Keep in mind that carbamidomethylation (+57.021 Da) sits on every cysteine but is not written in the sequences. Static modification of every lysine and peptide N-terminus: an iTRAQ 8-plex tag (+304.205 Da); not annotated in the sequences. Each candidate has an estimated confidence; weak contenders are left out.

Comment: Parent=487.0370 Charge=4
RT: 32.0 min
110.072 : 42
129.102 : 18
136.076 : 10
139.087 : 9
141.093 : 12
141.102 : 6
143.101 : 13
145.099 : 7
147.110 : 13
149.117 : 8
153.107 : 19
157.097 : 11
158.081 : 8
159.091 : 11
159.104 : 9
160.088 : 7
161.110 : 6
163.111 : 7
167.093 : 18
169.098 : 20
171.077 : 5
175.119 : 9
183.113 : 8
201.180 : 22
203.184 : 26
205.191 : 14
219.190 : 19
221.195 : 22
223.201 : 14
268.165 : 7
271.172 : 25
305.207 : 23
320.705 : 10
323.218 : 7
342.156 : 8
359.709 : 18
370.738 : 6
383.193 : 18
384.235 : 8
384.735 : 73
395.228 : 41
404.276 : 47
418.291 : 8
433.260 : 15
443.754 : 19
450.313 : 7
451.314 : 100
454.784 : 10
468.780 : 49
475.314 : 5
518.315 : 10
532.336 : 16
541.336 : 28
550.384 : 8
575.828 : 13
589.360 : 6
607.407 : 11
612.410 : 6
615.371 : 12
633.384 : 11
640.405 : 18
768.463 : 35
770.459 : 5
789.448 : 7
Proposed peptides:
- VHVQPAVDTSGVK (99%)
Elemental formula: C72[13C]14H145N23[15N]2O25; Theoretical neutral mass: 1944.1254 Da; Bond coverage: 11 of 12; Precursor neutral mass: 1944.119 Da
Marked peaks:
- Imm-H, 110.07
- int(GV-CO), 129.10
- int(PA-CO), 141.10
- int(GV), 157.10
- int(PA), 169.10
- int(PAV), 268.17
- b2++, 271.17
- b3++, 320.71
- int(PAVD), 383.19
- b4++, 384.74
- b1, 404.28
- b5++, 433.26
- y1, 451.31
- b6++, 468.78
- b7++, 518.32
- b2, 541.34
- y2, 550.38
- b8++, 575.83
- y3, 607.41
- a3, 612.41
- b3, 640.41
- b4, 768.46

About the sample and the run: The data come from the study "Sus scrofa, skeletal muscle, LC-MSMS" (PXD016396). The sample analysed here came from Sus scrofa domesticus. Conditions of this sample: run type: fraction series; strain: Duroc x Landrace x Large White crossbred; material: longissimus dorsi skeletal muscle; multiplexed diets: control (1.31% lysine), lysine deficiency (0.83% lysine), lysine rescue, pooled reference; fraction: 14. Proteins were digested with trypsin. For these measurements the instrument was Orbitrap Fusion and fragmentation was done by HCD.